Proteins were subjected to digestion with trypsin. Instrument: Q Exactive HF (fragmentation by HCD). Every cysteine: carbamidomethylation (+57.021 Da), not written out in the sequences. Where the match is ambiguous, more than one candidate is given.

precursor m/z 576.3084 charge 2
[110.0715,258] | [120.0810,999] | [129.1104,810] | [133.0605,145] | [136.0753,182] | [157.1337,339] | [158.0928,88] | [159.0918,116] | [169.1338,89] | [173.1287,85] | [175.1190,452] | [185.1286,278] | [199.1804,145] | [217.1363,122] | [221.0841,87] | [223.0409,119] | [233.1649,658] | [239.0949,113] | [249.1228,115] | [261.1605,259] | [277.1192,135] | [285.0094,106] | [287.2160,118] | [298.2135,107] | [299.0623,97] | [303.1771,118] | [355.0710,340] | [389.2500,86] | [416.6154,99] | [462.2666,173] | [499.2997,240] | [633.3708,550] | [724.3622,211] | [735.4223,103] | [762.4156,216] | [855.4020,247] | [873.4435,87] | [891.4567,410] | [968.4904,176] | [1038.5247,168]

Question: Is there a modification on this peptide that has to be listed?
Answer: The answer is no.

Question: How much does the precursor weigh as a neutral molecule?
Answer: In daltons, 1150.602, from (m/z − 1.00728) × 2.

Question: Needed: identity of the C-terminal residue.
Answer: Arginine (R)

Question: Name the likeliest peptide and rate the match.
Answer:
  IFEEPFTIR, 0.99

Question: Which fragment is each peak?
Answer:
ion	m/z
y1	175.12
y3	389.25
y5	633.37
y6	762.42
y7	891.46
y8	1038.52
b2	261.16
y1-NH3	158.09
y7-H2O	873.44
a2	233.16
internal FT	249.12
internal FE	277.12
imm(F)	120.08

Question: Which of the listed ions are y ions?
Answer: y1, y3, y5, y6, y7 and y8.

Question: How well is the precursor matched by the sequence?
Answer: Calculation gives m/z 576.3084, hence an error of 0.0 ppm.